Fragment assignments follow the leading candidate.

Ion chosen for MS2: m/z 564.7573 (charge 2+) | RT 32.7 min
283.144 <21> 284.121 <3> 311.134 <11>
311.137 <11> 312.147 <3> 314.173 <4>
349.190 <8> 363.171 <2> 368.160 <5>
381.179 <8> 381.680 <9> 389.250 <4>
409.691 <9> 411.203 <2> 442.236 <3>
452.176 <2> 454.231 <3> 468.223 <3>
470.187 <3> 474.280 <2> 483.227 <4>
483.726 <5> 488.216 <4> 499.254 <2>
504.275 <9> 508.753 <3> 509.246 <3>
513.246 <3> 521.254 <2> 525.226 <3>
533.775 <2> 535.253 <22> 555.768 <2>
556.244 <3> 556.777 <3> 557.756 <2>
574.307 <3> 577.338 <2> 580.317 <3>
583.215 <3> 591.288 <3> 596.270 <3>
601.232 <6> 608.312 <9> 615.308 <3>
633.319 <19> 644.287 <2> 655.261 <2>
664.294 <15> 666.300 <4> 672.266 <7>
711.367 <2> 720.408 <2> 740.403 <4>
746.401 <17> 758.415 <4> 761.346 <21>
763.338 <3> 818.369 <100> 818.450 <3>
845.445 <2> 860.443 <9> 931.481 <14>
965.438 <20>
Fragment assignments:
349.190  y3 +MAK
535.253  y5 +GE
664.294  y6 +E
761.346  y7 +P
381.179  y7²⁺
818.369  y8 +G
409.691  y8²⁺
965.438  y9 +F
483.227  y9²⁺
311.137  b2 +YF
368.160  b3 +G
283.144  a2
556.244  p-NH3²⁺
284.121  int GPE
483.726  y9²⁺ M+1
Ranked matches:
1. YFGPEGEMAK | 0.99
Modifications: none; Calculated monoisotopic mass: 1127.4957 Da; Share of listed intensity explained: 53%; Bonds covered: 6 of 9; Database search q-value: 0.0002; Order not fixed by the main ion series: G6-E7, M8-K10

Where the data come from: Species: Phocaeicola dorei CL02T00C15. Experimental condition: strain: CL02T00C15; medium: SAB+ broth. For digestion, trypsin was used. The experiment used timsTOF Pro as its mass spectrometer.